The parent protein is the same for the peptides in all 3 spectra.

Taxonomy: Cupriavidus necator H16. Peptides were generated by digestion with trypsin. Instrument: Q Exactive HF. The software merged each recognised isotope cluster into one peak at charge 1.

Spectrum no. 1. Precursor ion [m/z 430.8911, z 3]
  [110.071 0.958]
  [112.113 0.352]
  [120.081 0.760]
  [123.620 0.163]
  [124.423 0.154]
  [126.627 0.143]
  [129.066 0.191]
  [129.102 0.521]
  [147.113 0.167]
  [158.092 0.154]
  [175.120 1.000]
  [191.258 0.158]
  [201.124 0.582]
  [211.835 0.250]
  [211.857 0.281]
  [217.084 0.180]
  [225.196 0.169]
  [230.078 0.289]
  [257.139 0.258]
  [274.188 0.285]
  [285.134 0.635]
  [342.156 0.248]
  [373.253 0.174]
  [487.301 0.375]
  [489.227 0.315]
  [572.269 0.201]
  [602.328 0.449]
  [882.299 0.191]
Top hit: HFGFTVDNVVR - 0.99
Fragment annotation: 110.071: imm(H), 120.081: imm(F), 158.092: y1-NH3, 175.120: y1, 201.124: int TV, 230.078: int DN, 257.139: a2, 274.188: y2, 285.134: b2, 342.156: b3, 373.253: y3, 487.301: y4, 489.227: b4, 572.269: b5-H2O, 602.328: y5

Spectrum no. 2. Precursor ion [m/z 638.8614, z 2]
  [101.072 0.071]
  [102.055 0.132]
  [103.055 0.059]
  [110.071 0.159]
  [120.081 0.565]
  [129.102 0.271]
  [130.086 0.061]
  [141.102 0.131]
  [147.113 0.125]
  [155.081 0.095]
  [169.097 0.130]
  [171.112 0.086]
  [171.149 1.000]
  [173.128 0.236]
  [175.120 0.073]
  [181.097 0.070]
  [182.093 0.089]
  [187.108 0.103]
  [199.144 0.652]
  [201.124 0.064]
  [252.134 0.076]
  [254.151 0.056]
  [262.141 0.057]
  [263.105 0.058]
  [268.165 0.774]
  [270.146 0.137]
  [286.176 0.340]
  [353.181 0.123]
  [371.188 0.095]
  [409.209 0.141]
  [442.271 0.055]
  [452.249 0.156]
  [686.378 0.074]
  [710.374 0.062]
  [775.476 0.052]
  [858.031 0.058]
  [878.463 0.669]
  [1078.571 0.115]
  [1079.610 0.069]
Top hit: VVSIPATTVFDK - 0.99
Fragment annotation: 120.081: imm(F), 129.102: y1-H2O, 130.086: y1-NH3, 141.102: int PA-CO, 147.113: y1, 169.097: int PA, 171.149: a2, 173.128: int SI-CO, 187.108: int VS, 199.144: b2, 201.124: int SI, 252.134: int PAT-H2O, 262.141: y2, 263.105: int FD, 268.165: b3-H2O, 270.146: int PAT, 286.176: b3, 409.209: y3, 710.374: y6, 878.463: y8, 1078.571: y10

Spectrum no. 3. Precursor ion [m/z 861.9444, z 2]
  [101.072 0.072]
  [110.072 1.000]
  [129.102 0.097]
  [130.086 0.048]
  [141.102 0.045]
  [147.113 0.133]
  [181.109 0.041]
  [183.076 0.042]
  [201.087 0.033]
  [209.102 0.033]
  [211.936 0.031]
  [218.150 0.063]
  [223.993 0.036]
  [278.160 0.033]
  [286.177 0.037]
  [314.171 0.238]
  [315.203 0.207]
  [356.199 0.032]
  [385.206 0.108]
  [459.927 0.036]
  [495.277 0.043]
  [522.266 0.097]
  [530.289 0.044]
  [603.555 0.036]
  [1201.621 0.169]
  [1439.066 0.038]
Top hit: (ac)-SALAHPATSPFASQPAK - 0.99
Fragment annotation: 101.072: imm(Q), 110.072: imm(H), 129.102: y1-H2O, 130.086: y1-NH3, 147.113: y1, 181.109: int AH-CO, 183.076: b2-H2O, 201.087: b2, 209.102: int AH, 218.150: y2, 286.177: a3, 314.171: b3, 315.203: y3, 385.206: b4, 522.266: b5, 530.289: y5, 1201.621: y12

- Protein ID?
  Transketolase (tktA, Q0K6Z9).

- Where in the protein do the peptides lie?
  SALAHPATSPFASQPAK (2-18), VVSIPATTVFDK (596-607), HFGFTVDNVVR (660-670).

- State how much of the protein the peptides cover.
  Coverage: 40 of 677 residues, 6%.